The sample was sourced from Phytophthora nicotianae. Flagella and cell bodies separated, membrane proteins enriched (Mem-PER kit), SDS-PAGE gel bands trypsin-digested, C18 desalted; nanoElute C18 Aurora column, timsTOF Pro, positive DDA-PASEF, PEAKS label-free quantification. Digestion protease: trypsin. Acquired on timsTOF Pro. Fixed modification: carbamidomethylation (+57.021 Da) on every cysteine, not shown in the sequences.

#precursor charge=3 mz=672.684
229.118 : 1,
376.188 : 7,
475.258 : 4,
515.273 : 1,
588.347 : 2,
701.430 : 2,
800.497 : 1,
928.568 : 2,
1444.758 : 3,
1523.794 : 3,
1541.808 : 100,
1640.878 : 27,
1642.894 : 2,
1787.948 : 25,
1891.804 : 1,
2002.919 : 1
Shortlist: {"DLFVPYTDHQVLVQSVR": 0.99}
Modified residues: none
Elemental formula: C92H142N24O27
Share of listed intensity explained: 97%
Backbone bonds with an ion: 8 of 16
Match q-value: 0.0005
Measured neutral mass: 2015.030 Da
Order taken from the database: D1-L2, Y6-H9, V13-R17
Peak identities: 588.347 y5 | 701.430 y6 | 800.497 y7 | 928.568 y8 | 1444.758 y12 | 1541.808 y13 | 1640.878 y14 | 1787.948 y15 | 229.118 b2 | 376.188 b3 | 475.258 b4 | 1523.794 y13-H2O